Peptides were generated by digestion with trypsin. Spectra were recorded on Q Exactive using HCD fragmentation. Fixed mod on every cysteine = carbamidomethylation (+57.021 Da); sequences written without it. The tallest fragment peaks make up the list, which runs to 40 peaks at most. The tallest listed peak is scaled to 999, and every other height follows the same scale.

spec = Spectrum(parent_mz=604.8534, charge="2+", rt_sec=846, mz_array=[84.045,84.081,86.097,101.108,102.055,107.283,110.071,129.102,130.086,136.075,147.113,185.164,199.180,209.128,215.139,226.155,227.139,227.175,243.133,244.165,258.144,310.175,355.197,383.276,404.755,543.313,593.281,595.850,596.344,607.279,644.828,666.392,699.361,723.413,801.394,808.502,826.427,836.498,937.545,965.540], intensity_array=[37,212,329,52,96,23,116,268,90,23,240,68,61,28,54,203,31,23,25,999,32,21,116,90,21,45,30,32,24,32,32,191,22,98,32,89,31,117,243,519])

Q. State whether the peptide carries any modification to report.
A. None.

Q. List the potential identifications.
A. IIRPADGLEPK
Reliability: confident

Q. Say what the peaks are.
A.
mz,ion
244.165,y2
965.540,b9
86.097,imm. L/I
129.102,y1-H2O
937.545,a9
147.113,y1
84.081,imm. K-NH3
226.155,y2-H2O
666.392,b6
836.498,b8
355.197,y3-H2O
723.413,b7
102.055,imm. E
383.276,b3
130.086,y1-NH3
808.502,a8
199.180,a2
215.139,int(LE-CO)
101.108,imm. K
543.313,y5
84.045,imm. E-H2O
595.850,precursor-H2O++
826.427,y8
227.139,y2-NH3
243.133,int(LE)
596.344,precursor-NH3++
227.175,b2

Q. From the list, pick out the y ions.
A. y1, y2, y5 and y8.

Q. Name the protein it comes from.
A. Pseudaminic acid synthase (Cthe_2229, A3DHK2, Acetivibrio thermocellus), residues 314 to 324.

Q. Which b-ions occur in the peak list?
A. b2, b3, b6, b7, b8 and b9.